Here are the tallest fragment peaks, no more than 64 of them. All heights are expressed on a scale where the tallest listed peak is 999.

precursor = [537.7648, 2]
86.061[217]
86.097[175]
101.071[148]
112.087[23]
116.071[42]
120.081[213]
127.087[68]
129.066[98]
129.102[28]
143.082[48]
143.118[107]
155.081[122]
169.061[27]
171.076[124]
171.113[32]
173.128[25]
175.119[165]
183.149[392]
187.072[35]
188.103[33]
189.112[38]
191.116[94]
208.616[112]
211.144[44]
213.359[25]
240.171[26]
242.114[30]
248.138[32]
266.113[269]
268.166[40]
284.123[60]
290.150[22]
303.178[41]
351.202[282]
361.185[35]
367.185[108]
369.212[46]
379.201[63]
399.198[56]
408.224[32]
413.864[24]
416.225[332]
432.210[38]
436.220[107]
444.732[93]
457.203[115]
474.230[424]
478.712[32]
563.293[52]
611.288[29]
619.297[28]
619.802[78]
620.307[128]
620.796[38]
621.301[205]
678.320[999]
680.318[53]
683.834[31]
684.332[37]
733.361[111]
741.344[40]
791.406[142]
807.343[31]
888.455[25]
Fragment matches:
86.097 L/I immonium
112.087 R-NH3 immonium
120.081 F immonium
127.087 int(GP-CO)
143.082 int(P(ox)G-CO)
143.118 int(IG-CO)
155.081 int(GP)
169.061 b2-H2O
171.076 int(P(ox)G)
171.113 int(IG)
175.119 y1
183.149 int(PI-CO)
187.072 b2
211.144 int(PI)
266.113 b3-H2O
268.166 int(GPI)
284.123 b3
361.185 y3
379.201 b4-H2O
436.220 b5-H2O
444.732 y8++
457.203 y4-NH3
474.230 y4
621.301 y5
678.320 y6
791.406 y7
888.455 y8
Peptide matches: {"EGPIGFP(ox)GER": "90%"}
Elemental formula: C47H71N13O16 | Calculated monoisotopic mass: 1073.5142 Da | Error: +0.8 ppm | Bond coverage: 7 of 9 | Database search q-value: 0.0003 | Protein: Collagen alpha-1(VII) chain (COL7A1, Q02388) | Position in protein: 1993-2002 | Measured neutral mass: 1073.515 Da | Order taken from the database: E1-G2, G8-E9

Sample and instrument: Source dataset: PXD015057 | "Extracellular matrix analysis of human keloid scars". The sample originates from Homo sapiens. Sample conditions: material: dermis (de-epithelialized skin); extract: 4 M guanidine hydrochloride (integral ECM fraction). The peptides result from digestion with trypsin. The mass spectrometer was Q Exactive.